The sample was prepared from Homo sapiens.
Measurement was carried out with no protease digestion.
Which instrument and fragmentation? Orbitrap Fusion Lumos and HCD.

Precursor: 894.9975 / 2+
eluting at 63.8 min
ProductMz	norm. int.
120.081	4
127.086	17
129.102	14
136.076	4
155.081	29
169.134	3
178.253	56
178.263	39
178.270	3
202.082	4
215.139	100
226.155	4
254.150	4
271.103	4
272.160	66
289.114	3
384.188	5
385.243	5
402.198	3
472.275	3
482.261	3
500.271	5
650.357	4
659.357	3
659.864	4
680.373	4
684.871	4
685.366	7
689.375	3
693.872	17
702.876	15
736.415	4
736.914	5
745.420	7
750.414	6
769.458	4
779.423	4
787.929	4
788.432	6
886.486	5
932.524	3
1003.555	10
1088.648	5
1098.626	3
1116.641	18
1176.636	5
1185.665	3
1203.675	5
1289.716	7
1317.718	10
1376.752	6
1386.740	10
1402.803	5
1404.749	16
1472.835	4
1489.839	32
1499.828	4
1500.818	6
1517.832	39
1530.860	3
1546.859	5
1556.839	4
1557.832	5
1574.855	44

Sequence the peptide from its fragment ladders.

The neutral mass is 1787.980 Da for the 2+ precursor at m/z 894.9975.

y ladder as read from the C-terminus, with water plus a proton (19.018) as the base:
y2 215.139: +196.121 = a gap consistent with P + V
y3 272.160: +57.021 = G
y4 385.243: +113.083 = L/I
y5 472.275: +87.032 = S
y(n) 1176.636: +704.361 = an unassigned stretch
y(n) 1289.716: +113.080 = L/I
y(n) 1402.803: +113.087 = L/I
The last y ion falls 386.18 short of MH+, which corresponds to an unassigned stretch

b ladder, starting at 1.007 for a proton, read from the N-terminus:
b(n) 500.271: +499.264 = an unassigned stretch
b(n) 769.458: +269.187 = a gap consistent with L/I + R
b(n) 932.524: +163.066 = Y
b(n) 1003.555: +71.031 = A
b(n) 1116.641: +113.086 = L/I
b(n) 1203.675: +87.034 = S
b(n) 1317.718: +114.043 = N
b(n) 1404.749: +87.031 = S
b(n) 1517.832: +113.083 = L/I
b(n) 1574.855: +57.023 = G
Difference between MH+ less water and the last b ion: 196.12 = a gap consistent with P + V

Given the precursor mass, the b ion at 769.458 and the y ion at 1176.636 break bonds that are 156.10 apart: R

That gives <386.18>LLRYALSNSLG<196.121>; these steps do not settle the rest. L stands for leucine or isoleucine, which have the same mass.

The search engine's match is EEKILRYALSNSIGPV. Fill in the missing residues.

EEK weighs 386.180, for the gap of 386.18.
PV weighs 196.121, for the gap of 196.121.
Whole peptide: calculated 1787.978 Da, measured 1787.980.

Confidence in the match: 99%
Ion assignments:
y2: 215.139
y3: 272.160
y4: 385.243
y5: 472.275
y11: 1176.636
y12: 1289.716
y13: 1402.803
b4: 500.271
b6: 769.458
b7: 932.524
b8: 1003.555
b9: 1116.641
b10: 1203.675
b11: 1317.718
b11^2+: 659.357
b12: 1404.749
b12^2+: 702.876
b13: 1517.832
b14: 1574.855
b14^2+: 787.929
y3-H2O: 254.150
b4-H2O: 482.261
b9-H2O: 1098.626
b10-H2O: 1185.665
b11-H2O^2+: 650.357
b12-H2O: 1386.740
b12-H2O^2+: 693.872
b13-H2O: 1499.828
b13-NH3: 1500.818
b13-H2O^2+: 750.414
b14-H2O: 1556.839
b14-NH3: 1557.832
b14-NH3^2+: 779.423
a9: 1088.648
a12: 1376.752
a13: 1489.839
a14: 1546.859
precursor-NH3^2+: 886.486
internal-GP-CO: 127.086
internal-GP: 155.081
internal-SN: 202.082
internal-SNS-H2O: 271.103
internal-SNS: 289.114
internal-LSNS: 402.198
immonium Y: 136.076
b11^2+ isotope: 659.864
b14^2+ isotope: 788.432